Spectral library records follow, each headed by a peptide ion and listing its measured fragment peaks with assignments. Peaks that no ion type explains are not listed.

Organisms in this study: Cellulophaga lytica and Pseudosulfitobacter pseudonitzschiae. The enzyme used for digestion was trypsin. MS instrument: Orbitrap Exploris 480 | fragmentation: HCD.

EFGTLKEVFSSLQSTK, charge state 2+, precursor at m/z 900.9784
BEGIN PEAKS
Masse 1366.753, Int. 145 = y12
Masse 1253.681, Int. 343 = y11
Masse 1235.678, Int. 96 = y11-H2O
Masse 1125.581, Int. 600 = y10
Masse 1107.574, Int. 89 = y10-H2O
Masse 1051.558, Int. 121 = b9
Masse 996.537, Int. 384 = y9
Masse 904.474, Int. 195 = b8
Masse 897.472, Int. 419 = y8
Masse 892.469, Int. 999 = parent-NH3++
Masse 891.970, Int. 776 = parent-H2O++
Masse 836.454, Int. 195 = y15++
Masse 805.403, Int. 195 = b7
Masse 787.397, Int. 115 = b7-H2O
Masse 762.907, Int. 199 = y14++
Masse 750.401, Int. 267 = y7
Masse 663.362, Int. 118 = y6
Masse 627.337, Int. 121 = y11++
Masse 576.334, Int. 113 = y5
Masse 530.260, Int. 179 = b5-H2O
Masse 463.251, Int. 155 = y4
Masse 446.227, Int. 94 = y4-NH3
Masse 435.187, Int. 126 = b4
Masse 417.175, Int. 288 = b4-H2O
Masse 335.192, Int. 320 = y3
Masse 249.123, Int. 160 = a2
Masse 248.162, Int. 153 = y2
Masse 242.186, Int. 100 = internal-LK
Masse 201.124, Int. 110 = internal-SL
Masse 147.113, Int. 197 = y1
Masse 130.086, Int. 87 = y1-NH3
Masse 129.102, Int. 495 = y1-H2O
Masse 120.081, Int. 318 = Imm-F
Masse 101.071, Int. 120 = Imm-Q
END PEAKS
Confidence: 99%

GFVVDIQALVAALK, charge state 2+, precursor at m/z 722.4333
BEGIN PEAKS
Masse 1140.699, Int. 771 = y11
Masse 1041.632, Int. 999 = y10
Masse 926.603, Int. 378 = y9
Masse 813.520, Int. 541 = y8
Masse 796.487, Int. 142 = y8-NH3
Masse 685.463, Int. 373 = y7
Masse 631.342, Int. 47 = b6
Masse 614.422, Int. 156 = y6
Masse 603.348, Int. 25 = a6
Masse 518.262, Int. 87 = b5
Masse 501.339, Int. 185 = y5
Masse 500.250, Int. 40 = b5-H2O
Masse 428.211, Int. 97 = internal-DIQA
Masse 426.272, Int. 63 = internal-IQAL
Masse 403.234, Int. 70 = b4
Masse 402.271, Int. 287 = y4
Masse 375.240, Int. 56 = a4
Masse 357.177, Int. 34 = internal-DIQ
Masse 331.235, Int. 91 = y3
Masse 314.172, Int. 153 = internal-VVD
Masse 313.187, Int. 33 = internal-IQA
Masse 304.166, Int. 875 = b3
Masse 260.198, Int. 80 = y2
Masse 242.151, Int. 64 = internal-IQ
Masse 205.097, Int. 786 = b2
Masse 199.146, Int. 60 = internal-VV
Masse 177.102, Int. 438 = a2
Masse 171.149, Int. 144 = internal-VV-CO
Masse 147.113, Int. 87 = y1
Masse 130.086, Int. 29 = y1-NH3
Masse 129.103, Int. 29 = y1-H2O
Masse 120.081, Int. 103 = Imm-F
END PEAKS
Confidence: 99%

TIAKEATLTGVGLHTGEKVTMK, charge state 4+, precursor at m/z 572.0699
BEGIN PEAKS
Masse 1030.551, Int. 121 = y9
Masse 936.510, Int. 137 = y18++
Masse 927.511, Int. 97 = y18-H2O++
Masse 893.475, Int. 197 = y8
Masse 871.984, Int. 113 = y17++
Masse 828.486, Int. 140 = b8
Masse 792.439, Int. 112 = y7
Masse 785.942, Int. 138 = y15++
Masse 729.393, Int. 808 = y14++
Masse 720.389, Int. 89 = y14-H2O++
Masse 715.398, Int. 335 = b7
Masse 697.382, Int. 236 = b7-H2O
Masse 691.050, Int. 147 = y20+++
Masse 678.869, Int. 718 = y13++
Masse 670.370, Int. 100 = y13-NH3++
Masse 669.868, Int. 95 = y13-H2O++
Masse 650.361, Int. 138 = y12++
Masse 614.357, Int. 142 = b6
Masse 600.823, Int. 493 = y11++
Masse 567.820, Int. 102 = parent-NH3++++
Masse 563.318, Int. 114 = b12-NH3++
Masse 515.774, Int. 150 = y9++
Masse 506.767, Int. 88 = y9-H2O++
Masse 486.601, Int. 77 = y14+++
Masse 379.203, Int. 104 = y3
Masse 215.139, Int. 283 = b2
Masse 187.144, Int. 999 = a2
Masse 147.113, Int. 199 = y1
Masse 130.086, Int. 87 = y1-NH3
Masse 129.102, Int. 439 = y1-H2O
END PEAKS
Confidence: 99%

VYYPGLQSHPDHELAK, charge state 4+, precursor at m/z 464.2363
BEGIN PEAKS
Masse 1033.508, Int. 44 = y9
Masse 946.474, Int. 31 = y8
Masse 809.416, Int. 248 = y7
Masse 714.866, Int. 342 = y13++
Masse 712.364, Int. 39 = y6
Masse 705.857, Int. 34 = y13-H2O++
Masse 666.339, Int. 306 = y12++
Masse 663.308, Int. 46 = internal-PDHELA
Masse 637.832, Int. 52 = y11++
Masse 620.316, Int. 105 = internal-PGLQSH
Masse 597.336, Int. 73 = y5
Masse 581.286, Int. 47 = y10++
Masse 572.777, Int. 75 = y10-NH3++
Masse 572.279, Int. 37 = y10-H2O++
Masse 483.259, Int. 29 = internal-PGLQS
Masse 479.185, Int. 33 = internal-PDHE
Masse 476.913, Int. 504 = y13+++
Masse 405.211, Int. 155 = y7++
Masse 396.222, Int. 51 = internal-PGLQ
Masse 331.234, Int. 48 = y3
Masse 268.165, Int. 41 = internal-PGL
Masse 263.139, Int. 181 = b2
Masse 235.144, Int. 431 = a2
Masse 218.150, Int. 86 = y2
Masse 155.082, Int. 62 = internal-PG
Masse 147.113, Int. 150 = y1
Masse 136.076, Int. 999 = Imm-Y
Masse 130.087, Int. 82 = y1-NH3
Masse 129.102, Int. 238 = y1-H2O
Masse 110.071, Int. 81 = Imm-H
Masse 101.071, Int. 26 = Imm-Q
END PEAKS
Confidence: 99%

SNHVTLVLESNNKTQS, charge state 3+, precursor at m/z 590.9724
BEGIN PEAKS
Masse 1020.497, Int. 94 = y9
Masse 1003.479, Int. 46 = y9-NH3
Masse 907.413, Int. 180 = y8
Masse 889.394, Int. 116 = y8-H2O
Masse 864.498, Int. 264 = b8
Masse 778.371, Int. 342 = y7
Masse 769.401, Int. 102 = b14++
Masse 761.350, Int. 96 = y7-NH3
Masse 760.895, Int. 49 = b14-NH3++
Masse 751.410, Int. 999 = b7
Masse 734.386, Int. 93 = b7-NH3
Masse 733.398, Int. 122 = b7-H2O
Masse 723.415, Int. 92 = a7
Masse 691.335, Int. 127 = y6
Masse 673.325, Int. 96 = y6-H2O
Masse 652.342, Int. 722 = b6
Masse 635.323, Int. 115 = b6-NH3
Masse 634.330, Int. 380 = b6-H2O
Masse 624.344, Int. 88 = a6
Masse 577.291, Int. 137 = y5
Masse 539.259, Int. 235 = b5
Masse 521.245, Int. 101 = b5-H2O
Masse 463.251, Int. 98 = y4
Masse 444.219, Int. 68 = internal-SNNK
Masse 438.210, Int. 269 = b4
Masse 432.751, Int. 43 = b8++
Masse 376.209, Int. 79 = b7++
Masse 339.141, Int. 202 = b3
Masse 321.128, Int. 41 = b3-H2O
Masse 243.134, Int. 137 = internal-LE
Masse 217.082, Int. 117 = y2-NH3
Masse 216.098, Int. 88 = y2-H2O
Masse 215.139, Int. 71 = internal-TL
Masse 202.082, Int. 50 = b2
Masse 110.072, Int. 66 = Imm-H
Masse 106.050, Int. 207 = y1
Masse 102.055, Int. 202 = Imm-E
Masse 101.071, Int. 106 = Imm-Q
END PEAKS
Confidence: 99%